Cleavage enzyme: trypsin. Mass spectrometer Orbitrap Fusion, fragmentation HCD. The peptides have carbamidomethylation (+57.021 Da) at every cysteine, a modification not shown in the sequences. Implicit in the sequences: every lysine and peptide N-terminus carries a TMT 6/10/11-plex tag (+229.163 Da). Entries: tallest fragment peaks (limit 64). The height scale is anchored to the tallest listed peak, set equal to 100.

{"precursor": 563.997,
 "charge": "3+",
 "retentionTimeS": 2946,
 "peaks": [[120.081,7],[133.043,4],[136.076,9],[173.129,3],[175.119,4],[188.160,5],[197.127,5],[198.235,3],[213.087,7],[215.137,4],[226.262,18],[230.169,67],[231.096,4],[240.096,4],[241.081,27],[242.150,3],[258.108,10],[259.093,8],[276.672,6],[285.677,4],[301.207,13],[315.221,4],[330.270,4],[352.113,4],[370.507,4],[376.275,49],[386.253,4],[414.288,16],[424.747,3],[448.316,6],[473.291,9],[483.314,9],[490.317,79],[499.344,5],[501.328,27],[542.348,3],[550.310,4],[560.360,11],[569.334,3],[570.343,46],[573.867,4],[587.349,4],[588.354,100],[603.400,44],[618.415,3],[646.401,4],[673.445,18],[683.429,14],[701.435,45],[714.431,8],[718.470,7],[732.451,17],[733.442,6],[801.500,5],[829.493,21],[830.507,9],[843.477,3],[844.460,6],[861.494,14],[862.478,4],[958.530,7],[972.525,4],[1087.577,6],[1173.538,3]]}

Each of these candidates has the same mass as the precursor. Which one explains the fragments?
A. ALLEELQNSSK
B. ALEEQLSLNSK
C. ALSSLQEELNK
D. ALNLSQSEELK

C (ALSSLQEELNK).

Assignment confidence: high, 99%
Fragment assignments: 376.275 (y1); 490.317 (y2); 603.400 (y3); 732.451 (y4); 861.494 (y5); 301.207 (b1); 414.288 (b2); 501.328 (b3); 588.354 (b4); 701.435 (b5); 829.493 (b6); 958.530 (b7); 1087.577 (b8); 473.291 (y2-NH3); 714.431 (y4-H2O); 843.477 (y5-H2O); 844.460 (y5-NH3); 972.525 (y6-NH3); 483.314 (b3-H2O); 570.343 (b4-H2O); 683.429 (b5-H2O); 560.360 (a4); 673.445 (a5); 801.500 (a6); 231.096 (internal EE-CO); 240.096 (internal QE-H2O); 241.081 (internal EE-H2O); 242.150 (internal LQ); 258.108 (internal QE); 259.093 (internal EE); 230.169 (whole tag)